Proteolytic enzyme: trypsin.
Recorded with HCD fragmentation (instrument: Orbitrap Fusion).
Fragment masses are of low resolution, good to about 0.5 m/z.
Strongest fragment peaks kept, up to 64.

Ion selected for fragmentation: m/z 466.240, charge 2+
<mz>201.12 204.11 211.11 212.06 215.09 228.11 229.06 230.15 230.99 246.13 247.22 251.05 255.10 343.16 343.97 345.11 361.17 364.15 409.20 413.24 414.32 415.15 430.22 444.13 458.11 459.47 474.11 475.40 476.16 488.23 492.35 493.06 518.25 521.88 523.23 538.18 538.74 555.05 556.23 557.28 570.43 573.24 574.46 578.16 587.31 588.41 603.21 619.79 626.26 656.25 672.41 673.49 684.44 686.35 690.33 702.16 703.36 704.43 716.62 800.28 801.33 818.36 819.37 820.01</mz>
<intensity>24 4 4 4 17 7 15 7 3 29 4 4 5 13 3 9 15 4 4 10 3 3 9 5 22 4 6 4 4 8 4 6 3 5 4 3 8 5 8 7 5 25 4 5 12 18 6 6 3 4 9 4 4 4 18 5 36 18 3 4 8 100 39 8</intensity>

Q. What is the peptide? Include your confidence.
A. IDDNLDVK 0.99

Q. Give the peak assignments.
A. 246.13 = y2 | 361.17 = y3 | 588.41 = y5 | 703.36 = y6 | 818.36 = y7 | 229.06 = b2 | 458.11 = b4 | 228.11 = y2-18 | 800.28 = y7-18 | 801.33 = y7-17 | 211.11 = b2-18 | 201.12 = a2 | 343.16 = y3-18 or y6-18(2+) | 704.43 = y6 iso1 | 819.37 = y7 iso1